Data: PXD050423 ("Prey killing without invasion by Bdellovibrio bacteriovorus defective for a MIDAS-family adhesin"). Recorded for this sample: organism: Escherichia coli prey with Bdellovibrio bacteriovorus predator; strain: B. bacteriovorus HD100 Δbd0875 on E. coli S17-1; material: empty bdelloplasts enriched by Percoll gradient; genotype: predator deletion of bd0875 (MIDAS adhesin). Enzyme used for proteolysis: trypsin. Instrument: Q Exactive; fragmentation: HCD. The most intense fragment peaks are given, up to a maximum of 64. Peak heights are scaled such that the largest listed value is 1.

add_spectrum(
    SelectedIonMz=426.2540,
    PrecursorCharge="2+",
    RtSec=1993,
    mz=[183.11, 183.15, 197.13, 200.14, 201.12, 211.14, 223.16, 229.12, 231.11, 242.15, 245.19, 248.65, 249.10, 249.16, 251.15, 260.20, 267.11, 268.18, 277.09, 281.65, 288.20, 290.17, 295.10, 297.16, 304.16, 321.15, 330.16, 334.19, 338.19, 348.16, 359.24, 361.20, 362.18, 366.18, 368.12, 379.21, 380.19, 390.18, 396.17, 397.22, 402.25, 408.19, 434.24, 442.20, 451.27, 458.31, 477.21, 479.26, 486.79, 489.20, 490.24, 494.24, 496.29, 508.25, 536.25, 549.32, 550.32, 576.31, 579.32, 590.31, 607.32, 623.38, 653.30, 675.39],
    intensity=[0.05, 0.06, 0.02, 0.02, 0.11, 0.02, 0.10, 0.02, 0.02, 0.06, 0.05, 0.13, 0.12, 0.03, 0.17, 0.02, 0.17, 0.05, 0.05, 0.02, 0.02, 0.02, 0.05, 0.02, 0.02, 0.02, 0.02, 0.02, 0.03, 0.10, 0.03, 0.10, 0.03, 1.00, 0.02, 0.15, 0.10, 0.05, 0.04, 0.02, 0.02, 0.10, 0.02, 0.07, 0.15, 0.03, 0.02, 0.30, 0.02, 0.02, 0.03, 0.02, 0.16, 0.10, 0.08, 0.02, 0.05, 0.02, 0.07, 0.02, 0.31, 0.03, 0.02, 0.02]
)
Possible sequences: {"VEHIQIL": "likely"}
Assignments: 366.18 (b3), 607.32 (b5), 479.26 (b4), 251.15 (internal HI), 267.11 (internal EH), 451.27 (a4), 379.21 (internal HIQ), 249.10 (internal EH-H2O), 201.12 (a2), 348.16 (b3-H2O), 223.16 (internal HI-CO), 508.25 (internal EHIQ), 380.19 (internal EHI), 579.32 (a5), 242.15 (internal IQ), 245.19 (y2), 362.18 (internal EHI-H2O), 304.16 (b5²⁺), 229.12 (b2)